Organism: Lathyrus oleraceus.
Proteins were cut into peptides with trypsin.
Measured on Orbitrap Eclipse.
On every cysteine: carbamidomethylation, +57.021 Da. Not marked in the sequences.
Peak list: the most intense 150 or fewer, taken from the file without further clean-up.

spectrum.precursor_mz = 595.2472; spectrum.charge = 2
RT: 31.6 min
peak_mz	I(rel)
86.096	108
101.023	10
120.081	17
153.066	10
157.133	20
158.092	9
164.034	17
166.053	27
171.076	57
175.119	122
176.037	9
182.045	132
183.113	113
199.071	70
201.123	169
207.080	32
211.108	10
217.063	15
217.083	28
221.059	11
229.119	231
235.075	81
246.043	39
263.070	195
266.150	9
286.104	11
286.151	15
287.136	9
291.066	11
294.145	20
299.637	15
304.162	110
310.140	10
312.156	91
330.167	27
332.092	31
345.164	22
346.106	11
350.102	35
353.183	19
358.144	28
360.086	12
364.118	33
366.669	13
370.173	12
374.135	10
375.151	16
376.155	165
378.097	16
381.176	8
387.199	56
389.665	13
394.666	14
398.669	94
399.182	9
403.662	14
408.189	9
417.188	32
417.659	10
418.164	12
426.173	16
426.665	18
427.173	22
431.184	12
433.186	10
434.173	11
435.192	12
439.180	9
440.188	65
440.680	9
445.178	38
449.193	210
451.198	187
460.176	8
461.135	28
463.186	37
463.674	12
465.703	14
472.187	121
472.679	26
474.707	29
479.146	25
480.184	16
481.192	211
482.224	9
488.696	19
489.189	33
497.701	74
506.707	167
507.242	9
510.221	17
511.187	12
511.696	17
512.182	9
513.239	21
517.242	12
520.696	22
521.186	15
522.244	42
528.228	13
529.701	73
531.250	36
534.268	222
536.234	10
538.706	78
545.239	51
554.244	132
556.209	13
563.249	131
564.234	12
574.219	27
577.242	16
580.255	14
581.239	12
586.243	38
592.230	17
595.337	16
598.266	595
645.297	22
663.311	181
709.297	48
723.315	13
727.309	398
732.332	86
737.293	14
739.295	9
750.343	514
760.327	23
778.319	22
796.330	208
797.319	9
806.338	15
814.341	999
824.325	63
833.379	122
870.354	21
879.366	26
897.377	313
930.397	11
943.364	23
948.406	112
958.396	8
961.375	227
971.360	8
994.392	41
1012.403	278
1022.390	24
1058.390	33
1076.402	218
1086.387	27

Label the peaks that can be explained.
86.096: imm. L/I
120.081: imm. F
158.092: y1-NH3
175.119: y1
199.071: internal-SE-H2O
201.123: a2
207.080: internal-M(ox)S-CO
211.108: b2-H2O
217.063: internal-M(ox)S-H2O
217.083: internal-SE
229.119: b2
235.075: internal-M(ox)S
263.070: internal-DM(ox)
286.151: y2-H2O
287.136: y2-NH3
299.637: y4^2
304.162: y2
312.156: b3-CH4SO
332.092: internal-DM(ox)S-H2O
346.106: internal-M(ox)SE-H2O
350.102: internal-DM(ox)S
358.144: b3-H2O
364.118: internal-M(ox)SE
376.155: b3
387.199: y3-CH4SO
398.669: y6-H2O^2
433.186: y3-H2O
434.173: y3-NH3
435.192: a4
445.178: b4-H2O
449.193: y7-CH4SO^2
451.198: y3
463.186: b4
472.187: y7-H2O^2
472.679: y7-NH3^2
479.146: internal-DM(ox)SE
481.192: y7^2
506.707: y8-CH4SO^2
511.187: internal-M(ox)SEF
528.228: b5-CH4SO
529.701: y8-H2O^2
534.268: y4-CH4SO
538.706: y8^2
563.249: precursor-CH4SO^2
564.234: a5
574.219: b5-H2O
580.255: y4-H2O
581.239: y4-NH3
586.243: precursor-H2O^2
592.230: b5
598.266: y4
663.311: y5-CH4SO
709.297: y5-H2O
727.309: y5
739.295: b6
750.343: y6-CH4SO
796.330: y6-H2O
797.319: y6-NH3
814.341: y6
897.377: y7-CH4SO
943.364: y7-H2O
961.375: y7
1012.403: y8-CH4SO
1058.390: y8-H2O
1076.402: y8

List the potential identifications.
LDM(ox)SEFM(ox)ER
Conf.: 0.99
Runners-up: none

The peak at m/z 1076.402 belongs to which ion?
The signal at m/z 1076.402 corresponds to y8, namely the last 8 residues (DMSEFMER), charge 1+.